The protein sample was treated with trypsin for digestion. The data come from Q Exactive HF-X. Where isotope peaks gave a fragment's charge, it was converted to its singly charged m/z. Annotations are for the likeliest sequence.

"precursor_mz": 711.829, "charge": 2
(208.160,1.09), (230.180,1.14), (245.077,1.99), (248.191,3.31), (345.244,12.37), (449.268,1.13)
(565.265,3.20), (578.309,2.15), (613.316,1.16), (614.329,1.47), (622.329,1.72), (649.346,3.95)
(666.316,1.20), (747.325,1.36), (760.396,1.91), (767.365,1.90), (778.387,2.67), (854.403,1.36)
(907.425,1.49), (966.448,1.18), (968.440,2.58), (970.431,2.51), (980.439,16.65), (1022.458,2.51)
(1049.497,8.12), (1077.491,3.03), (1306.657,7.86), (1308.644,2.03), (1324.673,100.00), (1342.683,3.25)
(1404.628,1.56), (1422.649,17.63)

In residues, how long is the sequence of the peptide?
Its length is 13 residues.

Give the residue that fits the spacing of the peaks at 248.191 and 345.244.
Observed 97.053, residue mass 97.053, matched to proline (P).

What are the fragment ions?
1422.649 -> precursor+; 980.439 -> b(10)-H3PO4+; 345.244 -> y(3)+; 248.191 -> y(2)+; 565.265 -> b(5)+; 1077.491 -> b(11)-H3PO4+; 767.365 -> b(7)+; 854.403 -> b(8)+; 666.316 -> b(6)+; 230.180 -> y(2)-H2O+

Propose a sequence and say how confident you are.
  R(+6.02)ASEDTTSGS(+79.97)PPK(+4.03), secure, 98%